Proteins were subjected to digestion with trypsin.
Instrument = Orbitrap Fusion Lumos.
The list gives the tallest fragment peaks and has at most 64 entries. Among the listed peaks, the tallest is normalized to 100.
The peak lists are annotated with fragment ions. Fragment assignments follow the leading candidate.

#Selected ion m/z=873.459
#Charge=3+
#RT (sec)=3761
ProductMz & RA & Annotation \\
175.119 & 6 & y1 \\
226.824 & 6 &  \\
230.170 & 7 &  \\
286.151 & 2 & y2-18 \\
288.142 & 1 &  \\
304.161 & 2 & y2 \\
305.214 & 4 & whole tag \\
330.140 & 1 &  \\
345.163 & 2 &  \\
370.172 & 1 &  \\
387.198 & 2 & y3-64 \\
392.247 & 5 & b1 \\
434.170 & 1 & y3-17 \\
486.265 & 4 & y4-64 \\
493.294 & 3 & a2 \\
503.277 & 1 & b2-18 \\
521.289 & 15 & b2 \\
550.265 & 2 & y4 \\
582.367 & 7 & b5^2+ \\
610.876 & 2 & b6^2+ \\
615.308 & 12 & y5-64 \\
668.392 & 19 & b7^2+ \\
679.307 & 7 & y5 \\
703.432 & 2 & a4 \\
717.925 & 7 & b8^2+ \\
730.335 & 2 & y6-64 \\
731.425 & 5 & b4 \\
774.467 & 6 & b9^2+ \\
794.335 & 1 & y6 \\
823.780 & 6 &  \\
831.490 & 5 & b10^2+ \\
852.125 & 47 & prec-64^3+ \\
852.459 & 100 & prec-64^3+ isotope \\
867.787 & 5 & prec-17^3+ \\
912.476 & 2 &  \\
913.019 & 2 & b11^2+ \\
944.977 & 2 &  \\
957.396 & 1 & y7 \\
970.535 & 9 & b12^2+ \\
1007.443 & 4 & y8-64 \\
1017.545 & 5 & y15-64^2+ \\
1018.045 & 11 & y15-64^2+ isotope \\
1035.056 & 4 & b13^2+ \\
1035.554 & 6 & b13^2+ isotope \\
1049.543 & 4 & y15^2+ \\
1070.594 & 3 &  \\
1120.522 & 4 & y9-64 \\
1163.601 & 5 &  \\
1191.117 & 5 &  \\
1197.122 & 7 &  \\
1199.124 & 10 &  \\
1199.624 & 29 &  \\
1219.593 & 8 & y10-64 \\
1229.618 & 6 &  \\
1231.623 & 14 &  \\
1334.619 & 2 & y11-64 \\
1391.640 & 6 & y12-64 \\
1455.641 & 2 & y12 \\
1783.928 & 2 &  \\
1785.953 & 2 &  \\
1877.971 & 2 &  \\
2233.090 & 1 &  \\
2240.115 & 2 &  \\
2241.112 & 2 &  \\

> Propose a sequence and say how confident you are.
(tmtpro)-SEPIK(tmtpro)GDVLNYDEVM(ox)ER
Est. probability: 0.99
Could also be: none found

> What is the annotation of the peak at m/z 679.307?
m/z 679.307, ion y5, the last 5 residues (EVMER), charge 1+.

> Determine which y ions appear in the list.
y1, y2, y4, y5, y6, y7, y12 and y15.

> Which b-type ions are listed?
b1, b2, b4, b5, b6, b7, b8, b9, b10, b11, b12 and b13.